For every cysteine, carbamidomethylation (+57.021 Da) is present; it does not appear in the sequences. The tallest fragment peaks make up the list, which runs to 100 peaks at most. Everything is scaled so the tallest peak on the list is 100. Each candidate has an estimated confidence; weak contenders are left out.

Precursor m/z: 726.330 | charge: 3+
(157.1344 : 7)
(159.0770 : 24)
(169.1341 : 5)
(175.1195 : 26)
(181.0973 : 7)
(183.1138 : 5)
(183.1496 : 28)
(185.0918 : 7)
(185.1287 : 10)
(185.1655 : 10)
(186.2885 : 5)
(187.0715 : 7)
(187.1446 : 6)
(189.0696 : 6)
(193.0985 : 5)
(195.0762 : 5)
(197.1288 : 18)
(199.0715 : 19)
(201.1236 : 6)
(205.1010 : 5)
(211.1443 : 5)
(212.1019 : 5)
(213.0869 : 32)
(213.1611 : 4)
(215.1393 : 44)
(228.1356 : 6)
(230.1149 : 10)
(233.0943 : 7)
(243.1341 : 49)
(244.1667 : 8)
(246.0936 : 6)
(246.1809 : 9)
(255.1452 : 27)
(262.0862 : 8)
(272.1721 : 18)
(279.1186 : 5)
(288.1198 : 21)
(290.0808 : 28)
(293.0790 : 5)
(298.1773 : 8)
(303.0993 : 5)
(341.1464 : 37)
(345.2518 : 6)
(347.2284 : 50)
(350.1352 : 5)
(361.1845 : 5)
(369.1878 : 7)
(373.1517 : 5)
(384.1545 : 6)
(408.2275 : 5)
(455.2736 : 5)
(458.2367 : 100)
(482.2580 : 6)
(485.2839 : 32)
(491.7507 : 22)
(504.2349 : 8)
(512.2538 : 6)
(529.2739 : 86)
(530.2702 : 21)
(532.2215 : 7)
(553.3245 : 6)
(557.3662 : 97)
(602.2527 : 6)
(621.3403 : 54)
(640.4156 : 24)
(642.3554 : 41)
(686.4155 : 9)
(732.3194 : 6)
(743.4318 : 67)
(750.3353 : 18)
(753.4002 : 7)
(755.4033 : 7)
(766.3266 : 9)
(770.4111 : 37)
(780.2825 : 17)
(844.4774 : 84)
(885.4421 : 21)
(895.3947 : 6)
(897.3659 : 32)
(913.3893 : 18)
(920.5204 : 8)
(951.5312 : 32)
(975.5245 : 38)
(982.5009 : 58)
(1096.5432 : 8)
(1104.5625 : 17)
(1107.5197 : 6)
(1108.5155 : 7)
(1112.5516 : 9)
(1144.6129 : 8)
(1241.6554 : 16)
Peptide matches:
1) LAGCSMCLGMNPDQLAPGER [90%]
Modified residues: only the fixed ones | Monoisotopic mass: 2175.9534 Da | Explained intensity: 29% | From protein: 3-isopropylmalate dehydratase large subunit (leuC, A1B513) | Protein positions: 412-431 | Taxon: Paracoccus denitrificans
Ion assignments: a2 at 157.1344; y1 at 175.1195; y3^2 at 181.0973; b2 at 185.1287; internal PDQ at 341.1464; y3 at 361.1845; y4 at 458.2367; y9^2 at 491.7507; y5-17 at 512.2538; y5 at 529.2739; b6-18 at 602.2527; y6 at 642.3554; y7-17 at 753.4002; y7 at 770.4111; b7 at 780.2825; y8 at 885.4421; y9 at 982.5009; y10 at 1096.5432

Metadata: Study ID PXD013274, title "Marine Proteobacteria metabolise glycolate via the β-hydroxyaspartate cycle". Sample organism: Paracoccus denitrificans PD1222. Conditions of this sample: strain: PD1222; material: cells; time: mid-exponential phase; extract: SDS lysate, tryptic peptides (SP3). Proteins were subjected to digestion with trypsin. Measured on Q Exactive.